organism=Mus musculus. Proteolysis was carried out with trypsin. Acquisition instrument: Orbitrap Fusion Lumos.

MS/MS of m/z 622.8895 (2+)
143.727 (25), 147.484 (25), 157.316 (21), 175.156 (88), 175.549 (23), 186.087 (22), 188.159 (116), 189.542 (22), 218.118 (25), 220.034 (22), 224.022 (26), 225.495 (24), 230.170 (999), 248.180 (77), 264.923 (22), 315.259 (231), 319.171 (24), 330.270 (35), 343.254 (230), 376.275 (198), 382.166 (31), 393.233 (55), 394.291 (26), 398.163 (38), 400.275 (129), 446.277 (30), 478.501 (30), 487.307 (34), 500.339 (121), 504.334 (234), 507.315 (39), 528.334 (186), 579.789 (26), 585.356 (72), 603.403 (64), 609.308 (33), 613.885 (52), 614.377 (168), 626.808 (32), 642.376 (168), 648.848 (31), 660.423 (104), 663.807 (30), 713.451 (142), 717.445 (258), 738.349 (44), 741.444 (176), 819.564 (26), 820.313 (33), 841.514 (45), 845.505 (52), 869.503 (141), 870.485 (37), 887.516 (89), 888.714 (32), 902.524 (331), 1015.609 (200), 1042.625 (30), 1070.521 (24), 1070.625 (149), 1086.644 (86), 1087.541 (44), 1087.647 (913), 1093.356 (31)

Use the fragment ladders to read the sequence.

Neutral mass 1243.764 Da (precursor m/z 622.8895, 2+).

Reading the y ions from the C-terminus, with water plus a proton (19.018) as the start:
y1 376.275: +357.257 = K(+229.16)
y2 504.334: +128.059 = Q
y3 603.403: +99.069 = V
y4 660.423: +57.020 = G
y5 717.445: +57.022 = G
y6 845.505: +128.060 = Q
y7 902.524: +57.019 = G
Last y ion to MH+: 342.25 = L/I with the terminal +229.16

For the b series, read from the N-terminus and start from a proton (1.007):
b1 343.254: +342.247 = L/I with the terminal +229.16
b2 400.275: +57.021 = G
b3 528.334: +128.059 = Q
b4 585.356: +57.022 = G
b5 642.376: +57.020 = G
b6 741.444: +99.068 = V
b7 869.503: +128.059 = Q
Taking water and the last b ion from MH+ leaves 357.26 = K(+229.16)

The peptide that matches is [+229.1629]-LGQGGVQK[+229.1629], with a calculated mass of 1243.765 Da. These steps cannot tell L from I.

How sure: very strong, 99%
Peak annotations: 376.275 (y(1)+) | 504.334 (y(2)+) | 603.403 (y(3)+) | 660.423 (y(4)+) | 717.445 (y(5)+) | 845.505 (y(6)+) | 902.524 (y(7)+) | 343.254 (b(1)+) | 400.275 (b(2)+) | 528.334 (b(3)+) | 585.356 (b(4)+) | 642.376 (b(5)+) | 741.444 (b(6)+) | 869.503 (b(7)+) | 487.307 (y(2)-NH3+) | 315.259 (a(1)+) | 500.339 (a(3)+) | 713.451 (a(6)+) | 841.514 (a(7)+) | 613.885 (parent-H2O++) | 614.377 (parent-NH3++) | 186.087 (internal GQ) | 230.170 (intact tag)